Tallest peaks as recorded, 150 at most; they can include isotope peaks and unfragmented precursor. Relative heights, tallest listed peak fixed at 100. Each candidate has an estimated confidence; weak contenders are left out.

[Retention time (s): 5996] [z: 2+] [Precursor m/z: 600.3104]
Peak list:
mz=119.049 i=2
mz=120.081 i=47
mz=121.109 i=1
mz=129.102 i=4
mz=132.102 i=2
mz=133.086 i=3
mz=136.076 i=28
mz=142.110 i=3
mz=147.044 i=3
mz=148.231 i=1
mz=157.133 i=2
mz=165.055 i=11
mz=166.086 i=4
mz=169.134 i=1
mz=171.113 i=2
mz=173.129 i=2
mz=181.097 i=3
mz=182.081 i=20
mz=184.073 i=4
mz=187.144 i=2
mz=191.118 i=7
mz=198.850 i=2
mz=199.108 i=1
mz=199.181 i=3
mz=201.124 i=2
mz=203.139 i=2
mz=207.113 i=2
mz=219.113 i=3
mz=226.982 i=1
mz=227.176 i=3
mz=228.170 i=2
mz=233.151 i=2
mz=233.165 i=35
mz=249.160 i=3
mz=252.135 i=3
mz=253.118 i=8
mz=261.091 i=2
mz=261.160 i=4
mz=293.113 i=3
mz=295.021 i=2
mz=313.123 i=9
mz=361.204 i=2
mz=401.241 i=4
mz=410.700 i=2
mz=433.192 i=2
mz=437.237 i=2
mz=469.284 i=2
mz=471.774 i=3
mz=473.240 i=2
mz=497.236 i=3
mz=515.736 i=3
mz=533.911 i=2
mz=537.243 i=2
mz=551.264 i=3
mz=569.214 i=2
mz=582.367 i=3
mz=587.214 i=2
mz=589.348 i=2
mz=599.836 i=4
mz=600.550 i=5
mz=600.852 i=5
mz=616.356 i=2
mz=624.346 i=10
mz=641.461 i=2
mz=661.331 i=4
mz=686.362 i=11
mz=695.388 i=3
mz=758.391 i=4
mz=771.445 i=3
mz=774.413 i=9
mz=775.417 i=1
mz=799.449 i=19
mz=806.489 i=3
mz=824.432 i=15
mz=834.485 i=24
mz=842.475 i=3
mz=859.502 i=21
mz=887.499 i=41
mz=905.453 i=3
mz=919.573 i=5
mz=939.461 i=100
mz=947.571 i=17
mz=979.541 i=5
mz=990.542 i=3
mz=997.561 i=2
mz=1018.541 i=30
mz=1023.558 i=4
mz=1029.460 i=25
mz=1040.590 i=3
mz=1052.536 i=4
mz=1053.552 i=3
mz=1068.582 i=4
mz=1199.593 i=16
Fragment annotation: 120.081: imm. F, 136.076: imm. Y, 182.081: y1+, 199.181: internal LL-CO, 227.176: internal LL, 233.165: a2+, 261.160: b2+, 313.123: y2+, 661.331: b5+, 695.388: y5+, 774.413: b6+, 775.417: b6+ isotope, 824.432: y6+, 859.502: a7+, 887.499: b7+, 939.461: y7+, 990.542: a8+, 1018.541: b8+, 1052.536: y8+
Rank 1: FIDERLLMY
Match confidence: very strong
PTMs: none; Calculated mass: 1198.6056 Da; Precursor mass error: +0.5 ppm; Explained intensity: 54%; Bond coverage: 8 of 8; From protein: Probable ribonuclease ZC3H12C (ZC3H12C, Q9C0D7); Neutral mass: 1198.606 Da; Stretches of unproven order: none

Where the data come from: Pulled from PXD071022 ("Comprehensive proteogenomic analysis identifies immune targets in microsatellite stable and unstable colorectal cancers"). Species of origin: Homo sapiens. Sample conditions: material: primary tumor tissue (colon); clinical group: colorectal adenocarcinoma; extract: HLA class I peptides (W6/32 immunoprecipitation). There was no protease digestion in this experiment. MS/MS acquired on Orbitrap Ascend.